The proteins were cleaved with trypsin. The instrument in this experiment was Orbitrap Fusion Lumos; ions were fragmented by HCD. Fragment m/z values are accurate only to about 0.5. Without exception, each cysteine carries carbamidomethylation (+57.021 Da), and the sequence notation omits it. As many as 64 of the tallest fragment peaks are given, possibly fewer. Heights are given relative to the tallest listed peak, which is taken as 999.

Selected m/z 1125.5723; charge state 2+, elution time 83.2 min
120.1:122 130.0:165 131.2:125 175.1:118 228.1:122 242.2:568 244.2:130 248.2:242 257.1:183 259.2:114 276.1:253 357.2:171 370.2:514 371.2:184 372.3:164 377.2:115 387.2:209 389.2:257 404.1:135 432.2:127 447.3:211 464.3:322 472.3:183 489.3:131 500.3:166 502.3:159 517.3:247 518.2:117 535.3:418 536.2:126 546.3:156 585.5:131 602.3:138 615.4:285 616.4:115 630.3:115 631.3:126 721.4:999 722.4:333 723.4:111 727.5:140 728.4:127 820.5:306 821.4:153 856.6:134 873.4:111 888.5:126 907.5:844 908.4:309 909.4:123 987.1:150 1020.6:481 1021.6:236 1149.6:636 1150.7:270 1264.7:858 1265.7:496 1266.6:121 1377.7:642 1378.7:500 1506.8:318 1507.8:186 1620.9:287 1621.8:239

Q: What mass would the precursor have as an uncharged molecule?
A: Evaluating 2 × (m/z − 1.00728) gives 2249.130 Da.

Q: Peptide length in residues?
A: It has 19 residues.

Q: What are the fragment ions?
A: 175.1 (y1 +R); 276.1 (y2 +T); 377.2 (y3 +T); 464.3 (y4 +S); 535.3 (y5 +A); 721.4 (y6 +W); 820.5 (y7 +V); 907.5 (y8 +S); 1020.6 (y9 +L); 1149.6 (y10 +E); 1264.7 (y11 +D); 1377.7 (y12 +L); 1506.8 (y13 +E); 1620.9 (y14 +N); 242.2 (b2 +LQ); 370.2 (b3 +Q); 517.3 (b4 +F); 630.3 (b5 +L); 873.4 (b7 +NE); 259.2 (y2-NH3); 447.3 (y4-NH3); 500.3 (b4-NH3); 727.5 (b6-NH3); 856.6 (b7-NH3); 489.3 (a4); 602.3 (a5); 120.1 (Imm-F); 371.2 (b3 iso1); 536.2 (y5 iso1); 722.4 (y6 iso1); 821.4 (y7 iso1); 908.4 (y8 iso1); 1021.6 (y9 iso1); 1150.7 (y10 iso1); 1265.7 (y11 iso1); 1378.7 (y12 iso1); 1507.8 (y13 iso1); 1621.8 (y14 iso1)

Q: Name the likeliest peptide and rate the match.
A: LQQFLNELDELSVWASTTR, high